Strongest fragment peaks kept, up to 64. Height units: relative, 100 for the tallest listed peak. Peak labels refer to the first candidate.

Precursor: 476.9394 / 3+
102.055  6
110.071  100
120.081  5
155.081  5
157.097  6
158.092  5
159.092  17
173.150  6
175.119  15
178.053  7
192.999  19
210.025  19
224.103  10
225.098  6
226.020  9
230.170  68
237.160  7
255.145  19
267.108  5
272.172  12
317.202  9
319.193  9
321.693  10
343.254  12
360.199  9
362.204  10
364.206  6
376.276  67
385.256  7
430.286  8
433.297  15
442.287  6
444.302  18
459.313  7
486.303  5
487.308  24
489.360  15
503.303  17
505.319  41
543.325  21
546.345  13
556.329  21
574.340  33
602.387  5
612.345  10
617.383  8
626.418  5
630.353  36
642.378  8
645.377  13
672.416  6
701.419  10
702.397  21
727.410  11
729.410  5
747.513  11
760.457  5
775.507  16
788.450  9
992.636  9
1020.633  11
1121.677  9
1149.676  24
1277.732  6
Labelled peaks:
m/z 175.119: y1 +R
m/z 272.172: y2 +P
m/z 385.256: y3 +L
m/z 486.303: y4 +T
m/z 543.325: y5 +G
m/z 630.353: y6 +S
m/z 727.410: y7 +P
m/z 364.206: y7(2+)
m/z 317.202: b1 +(tmt)-S
m/z 430.286: b2 +L
m/z 487.308: b3 +G
m/z 574.340: b4 +S
m/z 645.377: b5 +A
m/z 702.397: b6 +G
m/z 158.092: y1-17
m/z 255.145: y2-17
m/z 612.345: y6-18
m/z 556.329: b4-18
m/z 459.313: a3
m/z 546.345: a4
m/z 617.383: a5
m/z 230.170: whole tag
Candidates, best first:
#1 (tmt)-SLGSAGPSGTLPR, near certain, 99%
Mods: a TMT 6/10/11-plex tag on the N-terminus
Elemental formula: C58[13C]4H106N17[15N]O20
Monoisotopic mass: 1427.7935 Da
Precursor mass error: +2.0 ppm
Bonds covered: 12 of 12
Source protein: RelA-associated inhibitor (PPP1R13L, Q8WUF5)
Location: 332-344
Taxon: Homo sapiens
Residues the ladder does not order: none

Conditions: Biological source: Homo sapiens. Conditions of this sample: material: esophageal biopsy; multiplexed: Barrett's esophagus, paired adjacent normal and non-Barrett's control biopsies. The digesting enzyme was trypsin. The measurements were made on Q Exactive HF-X. The software merged each recognised isotope cluster into one peak at charge 1.